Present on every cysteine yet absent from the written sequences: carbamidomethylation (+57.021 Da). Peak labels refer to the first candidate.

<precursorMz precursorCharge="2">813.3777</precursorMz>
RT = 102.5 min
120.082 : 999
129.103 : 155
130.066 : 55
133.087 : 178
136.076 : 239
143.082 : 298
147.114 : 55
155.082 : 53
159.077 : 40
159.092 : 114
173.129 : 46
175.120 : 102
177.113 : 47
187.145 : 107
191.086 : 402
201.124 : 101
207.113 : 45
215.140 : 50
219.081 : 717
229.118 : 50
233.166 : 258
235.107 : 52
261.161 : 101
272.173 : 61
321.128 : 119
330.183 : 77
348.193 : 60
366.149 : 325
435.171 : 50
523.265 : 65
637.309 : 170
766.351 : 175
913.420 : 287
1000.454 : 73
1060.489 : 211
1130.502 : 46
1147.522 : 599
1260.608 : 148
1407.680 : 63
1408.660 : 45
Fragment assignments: imm F (120.082); int. IS-CO (173.129); a2 (191.086); int. IS (201.124); int. SF-CO (207.113); b2 (219.081); int. FI-CO (233.166); int. SF (235.107); int. FI (261.161); int. FIS-H2O (330.183); int. FIS (348.193); b3 (366.149); y4 (523.265); y5 (637.309); y6 (766.351); y7 (913.420); y8 (1060.489); y9-NH3 (1130.502); y9 (1147.522); y10 (1260.608); y11 (1407.680)
Interpretation: SMFISFFENSNRF, probability 0.99
Mods: none; Formula: C75H104N18O21S; Calculated monoisotopic mass: 1624.7344 Da; Share of listed intensity explained: 72%; Bonds covered: 8 of 12; Neutral mass: 1624.741 Da

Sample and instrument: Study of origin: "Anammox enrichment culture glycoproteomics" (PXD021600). Organisms in this study: Candidatus Kuenenia stuttgartensis and Candidatus Brocadia sapporoensis. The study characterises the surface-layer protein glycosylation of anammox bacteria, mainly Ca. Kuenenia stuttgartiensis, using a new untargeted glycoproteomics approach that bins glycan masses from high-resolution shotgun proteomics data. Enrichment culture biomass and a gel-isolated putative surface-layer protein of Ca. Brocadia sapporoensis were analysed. The sample: material: enrichment culture biomass. The protease used was trypsin. Which instrument and fragmentation? Q Exactive and HCD.